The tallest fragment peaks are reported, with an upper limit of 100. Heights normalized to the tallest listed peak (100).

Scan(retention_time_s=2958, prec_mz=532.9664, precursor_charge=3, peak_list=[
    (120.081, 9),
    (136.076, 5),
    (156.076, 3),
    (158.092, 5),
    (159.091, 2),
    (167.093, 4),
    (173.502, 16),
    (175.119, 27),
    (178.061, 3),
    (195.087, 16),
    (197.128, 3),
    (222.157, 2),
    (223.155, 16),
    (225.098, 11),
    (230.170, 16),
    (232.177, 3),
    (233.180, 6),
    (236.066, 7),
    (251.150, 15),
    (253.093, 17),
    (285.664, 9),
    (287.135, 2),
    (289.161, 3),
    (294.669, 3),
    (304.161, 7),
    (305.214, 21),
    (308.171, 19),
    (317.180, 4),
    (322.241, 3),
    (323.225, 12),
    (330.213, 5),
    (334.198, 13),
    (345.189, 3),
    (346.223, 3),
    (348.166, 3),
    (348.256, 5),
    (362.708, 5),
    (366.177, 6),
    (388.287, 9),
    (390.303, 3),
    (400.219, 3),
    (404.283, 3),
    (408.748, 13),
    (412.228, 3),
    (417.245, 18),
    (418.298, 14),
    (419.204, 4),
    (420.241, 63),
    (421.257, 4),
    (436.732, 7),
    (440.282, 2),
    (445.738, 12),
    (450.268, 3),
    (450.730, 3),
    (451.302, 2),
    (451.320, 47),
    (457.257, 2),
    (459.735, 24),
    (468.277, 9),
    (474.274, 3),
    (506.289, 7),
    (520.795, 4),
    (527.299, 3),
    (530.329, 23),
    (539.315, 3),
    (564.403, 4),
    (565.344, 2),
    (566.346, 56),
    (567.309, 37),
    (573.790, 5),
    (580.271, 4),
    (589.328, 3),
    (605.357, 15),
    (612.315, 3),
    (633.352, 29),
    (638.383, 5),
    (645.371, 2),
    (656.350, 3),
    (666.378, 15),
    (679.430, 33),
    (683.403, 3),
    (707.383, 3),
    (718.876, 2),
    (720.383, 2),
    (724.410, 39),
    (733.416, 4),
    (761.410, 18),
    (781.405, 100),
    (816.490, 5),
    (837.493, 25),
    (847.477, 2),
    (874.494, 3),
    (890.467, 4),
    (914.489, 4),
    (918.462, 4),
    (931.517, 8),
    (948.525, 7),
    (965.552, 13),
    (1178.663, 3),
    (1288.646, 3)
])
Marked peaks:
451.320: y(1) +K(tmtpro)
566.346: y(2) +D
679.430: y(3) +L
816.490: y(4) +H
408.748: y(4)(2+)
931.517: y(5) +D
589.328: y(7)(2+) +FV
420.241: b(1) +(tmtpro)-D
567.309: b(2) +F
666.378: b(3) +V
781.405: b(4) +D
918.462: b(5) +H
459.735: b(5)(2+)
573.790: b(7)(2+) +LD
914.489: y(5)-17
457.257: y(5)-18(2+)
450.730: b(5)-18(2+)
539.315: a(2)
638.383: a(3)
890.467: a(5)
223.155: int. HL-28
225.098: int. DH-28
251.150: int. HL
253.093: int. DH
366.177: int. DHL
120.081: imm(F)
305.214: tag ion
Peptide matches: {"(tmtpro)-DFVDHLDK(tmtpro)": 0.99}
Elemental formula: C60[13C]14H115N13[15N]4O21 | Calculated monoisotopic mass: 1595.8805 Da | Mass error: -1.9 ppm | Bond coverage: 7 of 7 | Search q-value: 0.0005 | Taxon: Rattus norvegicus | Observed mass: 1595.877 Da | Stretches of unproven order: none

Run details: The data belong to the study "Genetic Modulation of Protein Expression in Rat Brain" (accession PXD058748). Sample source (organism): Rattus norvegicus. Peptides were generated by digestion with trypsin. The instrument in this experiment was Orbitrap Fusion; ions were fragmented by HCD.